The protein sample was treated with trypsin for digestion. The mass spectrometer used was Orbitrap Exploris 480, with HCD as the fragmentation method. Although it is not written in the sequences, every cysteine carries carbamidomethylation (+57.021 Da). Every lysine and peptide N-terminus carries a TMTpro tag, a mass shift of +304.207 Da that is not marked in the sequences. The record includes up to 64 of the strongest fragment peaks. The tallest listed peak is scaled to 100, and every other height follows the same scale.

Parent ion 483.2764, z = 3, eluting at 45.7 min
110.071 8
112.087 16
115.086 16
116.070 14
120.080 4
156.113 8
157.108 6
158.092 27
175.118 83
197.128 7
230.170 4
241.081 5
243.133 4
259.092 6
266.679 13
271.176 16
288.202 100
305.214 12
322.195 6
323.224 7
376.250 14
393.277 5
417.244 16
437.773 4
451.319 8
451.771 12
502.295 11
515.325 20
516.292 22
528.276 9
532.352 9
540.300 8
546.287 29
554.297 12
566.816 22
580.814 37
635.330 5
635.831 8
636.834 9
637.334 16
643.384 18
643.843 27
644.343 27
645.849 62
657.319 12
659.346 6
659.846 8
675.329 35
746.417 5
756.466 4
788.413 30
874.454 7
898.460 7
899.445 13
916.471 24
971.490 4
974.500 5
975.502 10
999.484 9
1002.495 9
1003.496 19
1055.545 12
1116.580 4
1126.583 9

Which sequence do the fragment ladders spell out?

The 3+ precursor ion, m/z 483.2764, has neutral mass 1446.807 Da.

The y series is read from the C-terminus and starts from water plus a proton (19.018):
y1 175.118: +156.100 = R
y2 288.202: +113.084 = L/I
y3 417.244: +129.042 = E
y4 546.287: +129.043 = E
y5 675.329: +129.042 = E
y6 788.413: +113.084 = L/I
y7 916.471: +128.058 = Q
From: last y ion; to: whole peptide (MH+); difference: 531.34 = maybe A + R, or L/I + N, or Q + V, after taking off the terminal +304.21; order not shown

b ladder as read from the N-terminus, with a proton (1.007) as the base:
b1 376.250: +375.243 = A with the terminal +304.21
b2 532.352: +156.102 = R

For the matched peptide, ARQLEEELR, the calculated mass is 1446.812 Da. These steps cannot tell L from I.

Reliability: confident, 99%
Identified fragments: Imm-R-NH3 112.087, y1-H2O 157.108, y1-NH3 158.092, y1 175.118, internal-EE-H2O 241.081, internal-LE 243.133, internal-EE 259.092, b2^2 266.679, y2-NH3 271.176, y2 288.202, tag ion 305.214, b3-NH3^2 322.195, b1 376.250, y3 417.244, b5^2 451.771, b2-NH3 515.325, b6^2 516.292, y4-H2O 528.276, b2 532.352, y4 546.287, b7^2 580.814, b3-NH3 643.384, y5-H2O 657.319, y5 675.329, b4-NH3 756.466, y6 788.413, y7-H2O 898.460, y7-NH3 899.445, y7 916.471, y8-NH3 1055.545